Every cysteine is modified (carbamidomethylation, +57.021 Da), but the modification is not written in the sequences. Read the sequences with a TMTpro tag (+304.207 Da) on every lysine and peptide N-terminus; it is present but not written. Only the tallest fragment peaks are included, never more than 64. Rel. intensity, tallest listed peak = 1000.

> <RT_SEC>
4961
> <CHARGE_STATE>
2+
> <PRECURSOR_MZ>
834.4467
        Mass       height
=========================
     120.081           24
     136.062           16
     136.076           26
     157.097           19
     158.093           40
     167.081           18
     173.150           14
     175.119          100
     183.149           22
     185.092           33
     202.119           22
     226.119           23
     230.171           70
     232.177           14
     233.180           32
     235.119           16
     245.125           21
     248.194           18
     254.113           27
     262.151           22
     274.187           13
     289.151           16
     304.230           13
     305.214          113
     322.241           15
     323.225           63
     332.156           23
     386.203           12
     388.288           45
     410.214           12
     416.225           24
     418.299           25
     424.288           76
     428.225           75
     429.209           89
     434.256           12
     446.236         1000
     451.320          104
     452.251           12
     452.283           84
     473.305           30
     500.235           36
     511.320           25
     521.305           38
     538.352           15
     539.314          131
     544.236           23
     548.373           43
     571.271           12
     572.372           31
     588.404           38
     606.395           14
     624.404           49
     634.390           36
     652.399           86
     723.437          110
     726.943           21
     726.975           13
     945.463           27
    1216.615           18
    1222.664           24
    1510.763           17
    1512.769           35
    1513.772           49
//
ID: FSIAPSSLDPSSR, probability 90%
PTMs: only the fixed ones | Error: -3.7 ppm | Intensity explained: 70% | Protein: Serine/threonine-protein kinase PLK1 (Plk1, Q07832) | Observed mass: 1666.879 Da | Order taken from the database: P5-D9, P10-S11
Marked peaks: 120.081 is immonium F; 157.097 is int PS-28; 158.093 is y1-17; 167.081 is int PS-18; 175.119 is y1; 185.092 is int PS; 245.125 is y2-17; 262.151 is y2; 305.214 is whole tag; 332.156 is y3-17; 424.288 is a1; 428.225 is y4-18; 429.209 is y4-17; 446.236 is y4; 452.283 is b1; 500.235 is int PSSLD; 511.320 is a2; 521.305 is b2-18; 539.314 is b2; 544.236 is y5-17; 624.404 is a3; 634.390 is b3-18; 652.399 is b3; 723.437 is b4; 945.463 is y9; 1216.615 is y12; 1222.664 is b9

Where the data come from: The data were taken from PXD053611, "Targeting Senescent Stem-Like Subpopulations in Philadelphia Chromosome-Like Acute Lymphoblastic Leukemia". The sample analysed here came from Mus musculus. The study looks for mechanisms of therapeutic escape in CRLF2-rearranged Ph-like acute lymphoblastic leukemia patient-derived xenografts treated in vivo with the JAK inhibitor ruxolitinib. Leukemia cells harvested at five treatment timepoints from two xenograft models were combined in one TMT16 phosphoproteomics pool. The pool was fractionated, and each run is one fraction. Recorded for this sample: run type: fraction series; material: leukemia cells from xenograft; health: CRLF2-rearranged Ph-like B-cell acute lymphoblastic leukemia; treatment: ruxolitinib in vivo; extract: TiO2 phosphopeptide enrichment; mixed channels: ruxolitinib 0, 3, 7, 28, 56 days in two xenograft models; fraction: 13. The proteins were cleaved with trypsin. Instrument: Q Exactive HF; fragmentation: HCD.